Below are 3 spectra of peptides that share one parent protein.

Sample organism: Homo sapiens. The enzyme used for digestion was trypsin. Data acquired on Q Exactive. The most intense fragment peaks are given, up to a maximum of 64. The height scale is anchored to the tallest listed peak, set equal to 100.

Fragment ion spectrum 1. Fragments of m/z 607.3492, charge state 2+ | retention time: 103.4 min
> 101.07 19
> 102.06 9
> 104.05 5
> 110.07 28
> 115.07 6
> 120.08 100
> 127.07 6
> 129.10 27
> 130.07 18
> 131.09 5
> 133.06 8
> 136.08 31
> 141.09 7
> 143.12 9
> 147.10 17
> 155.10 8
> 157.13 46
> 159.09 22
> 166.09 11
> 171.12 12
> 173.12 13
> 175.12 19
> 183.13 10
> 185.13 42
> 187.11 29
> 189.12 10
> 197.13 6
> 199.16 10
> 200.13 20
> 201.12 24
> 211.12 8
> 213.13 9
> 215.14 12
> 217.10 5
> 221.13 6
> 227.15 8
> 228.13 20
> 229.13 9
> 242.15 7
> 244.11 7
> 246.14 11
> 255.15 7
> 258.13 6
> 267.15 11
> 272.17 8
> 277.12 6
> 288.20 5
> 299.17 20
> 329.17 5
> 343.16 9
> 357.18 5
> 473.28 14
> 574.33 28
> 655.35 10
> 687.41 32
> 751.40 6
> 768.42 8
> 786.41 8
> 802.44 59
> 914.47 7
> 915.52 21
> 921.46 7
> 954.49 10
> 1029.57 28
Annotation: 175.12 y1+ +R; 288.20 y2+ +L; 473.28 y4+ +GQ; 574.33 y5+ +T; 687.41 y6+ +I; 802.44 y7+ +D; 915.52 y8+ +L; 1029.57 y9+ +N; 299.17 b3+ +ALN; 343.16 int NLD; 101.07 immonium Q
Assignment: ALNLDITGQLR (almost certain, 99%)

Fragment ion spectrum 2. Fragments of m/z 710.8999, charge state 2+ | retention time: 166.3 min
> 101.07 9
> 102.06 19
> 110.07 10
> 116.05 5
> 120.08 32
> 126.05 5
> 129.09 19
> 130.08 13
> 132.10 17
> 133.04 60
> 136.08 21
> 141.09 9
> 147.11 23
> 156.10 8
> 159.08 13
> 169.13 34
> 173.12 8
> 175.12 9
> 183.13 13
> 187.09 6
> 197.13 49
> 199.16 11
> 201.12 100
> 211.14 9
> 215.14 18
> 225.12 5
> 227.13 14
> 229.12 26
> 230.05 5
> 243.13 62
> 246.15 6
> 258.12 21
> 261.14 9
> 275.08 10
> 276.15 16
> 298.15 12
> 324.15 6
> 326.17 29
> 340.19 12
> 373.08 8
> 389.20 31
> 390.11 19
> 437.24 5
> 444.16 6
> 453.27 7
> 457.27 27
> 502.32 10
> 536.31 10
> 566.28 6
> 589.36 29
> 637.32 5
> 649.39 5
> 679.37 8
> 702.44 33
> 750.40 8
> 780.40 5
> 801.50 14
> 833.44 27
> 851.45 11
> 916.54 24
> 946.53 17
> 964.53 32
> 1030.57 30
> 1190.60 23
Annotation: 132.10 y1+ +L; 261.14 y2+ +E; 457.27 y4+ +PV; 637.32 b6+; 750.40 b7+ +L; 851.45 b8+ +T; 964.53 b9+ +L; 243.13 y2-H2O+; 833.44 b8-H2O+; 946.53 b9-H2O+; 102.06 immonium E
Assignment: APEPLELTLPVEL (almost certain, 99%)

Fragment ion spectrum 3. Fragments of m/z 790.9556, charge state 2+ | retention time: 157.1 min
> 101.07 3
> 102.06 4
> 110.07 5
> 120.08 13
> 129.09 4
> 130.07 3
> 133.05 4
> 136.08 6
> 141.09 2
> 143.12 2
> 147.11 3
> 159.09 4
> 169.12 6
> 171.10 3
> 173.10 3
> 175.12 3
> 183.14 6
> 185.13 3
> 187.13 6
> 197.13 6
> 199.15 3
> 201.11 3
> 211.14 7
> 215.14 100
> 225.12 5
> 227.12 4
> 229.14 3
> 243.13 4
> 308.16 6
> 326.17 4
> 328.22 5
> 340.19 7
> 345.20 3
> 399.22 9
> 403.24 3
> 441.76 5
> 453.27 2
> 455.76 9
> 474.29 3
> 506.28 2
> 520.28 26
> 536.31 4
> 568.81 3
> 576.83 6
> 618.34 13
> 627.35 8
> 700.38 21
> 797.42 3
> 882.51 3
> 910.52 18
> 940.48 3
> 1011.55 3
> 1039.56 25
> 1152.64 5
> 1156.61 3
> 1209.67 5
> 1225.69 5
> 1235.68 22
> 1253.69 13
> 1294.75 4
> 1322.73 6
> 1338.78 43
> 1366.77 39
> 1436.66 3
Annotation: 215.14 y2+ +PV; 328.22 y3+ +L; 474.29 b4+; 700.38 b6+ +PE; 399.22 b7++ +P; 910.52 b8+ +L; 455.76 b8++; 1039.56 b9+ +E; 520.28 b9++; 1152.64 b10+ +L; 576.83 b10++; 1253.69 b11+ +T; 627.35 b11++; 1366.77 b12+ +L; 197.13 y2-H2O+; 1235.68 b11-H2O+; 618.34 b11-H2O++; 1225.69 a11+; 1338.78 a12+; 340.19 int EPL; 453.27 int PLEL; 102.06 immonium E; 120.08 immonium F
Assignment: VFRAPEPLELTLPV (almost certain, 99%)

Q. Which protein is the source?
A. BPI fold-containing family B member 2 (BPIFB2, Q8N4F0).

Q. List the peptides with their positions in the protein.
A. VFRAPEPLELTLPV (101-114), APEPLELTLPVEL (104-116), ALNLDITGQLR (276-286).

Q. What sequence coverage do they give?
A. They cover 27 of 458 residues (6%).